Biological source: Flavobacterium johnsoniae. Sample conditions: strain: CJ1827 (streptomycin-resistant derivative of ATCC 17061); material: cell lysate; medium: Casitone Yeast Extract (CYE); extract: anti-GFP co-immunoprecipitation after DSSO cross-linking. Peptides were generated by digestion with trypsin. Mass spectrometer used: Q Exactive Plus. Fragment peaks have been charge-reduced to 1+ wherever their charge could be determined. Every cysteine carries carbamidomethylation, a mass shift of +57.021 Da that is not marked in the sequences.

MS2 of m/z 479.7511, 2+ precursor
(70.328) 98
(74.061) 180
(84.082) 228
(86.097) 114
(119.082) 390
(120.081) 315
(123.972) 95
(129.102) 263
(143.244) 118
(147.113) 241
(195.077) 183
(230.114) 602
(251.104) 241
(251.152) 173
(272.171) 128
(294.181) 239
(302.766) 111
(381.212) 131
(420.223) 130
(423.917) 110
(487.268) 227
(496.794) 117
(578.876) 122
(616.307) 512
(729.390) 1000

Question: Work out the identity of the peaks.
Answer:
y2 +PR: 272.171
y4 +SQ: 487.268
y5 +E: 616.307
y6 +I: 729.390
b2 +TQ: 230.114
y7-H2O^2: 420.223
a1: 74.061
immonium L/I: 86.097

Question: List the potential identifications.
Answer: TQIESQPR (confidence 0.99)

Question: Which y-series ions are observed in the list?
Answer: y2, y4, y5 and y6.

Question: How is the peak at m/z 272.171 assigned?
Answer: m/z 272.171 is assigned as y2, that is, the last 2 residues (PR), charge 1+.

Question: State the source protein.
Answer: Unsaturated rhamnogalacturonyl hydrolase (SAMN05444388_1077, A0A1M5QFG4), residues 151 to 158; the same sequence is also encoded elsewhere (other genes: 1).

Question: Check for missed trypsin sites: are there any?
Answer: None.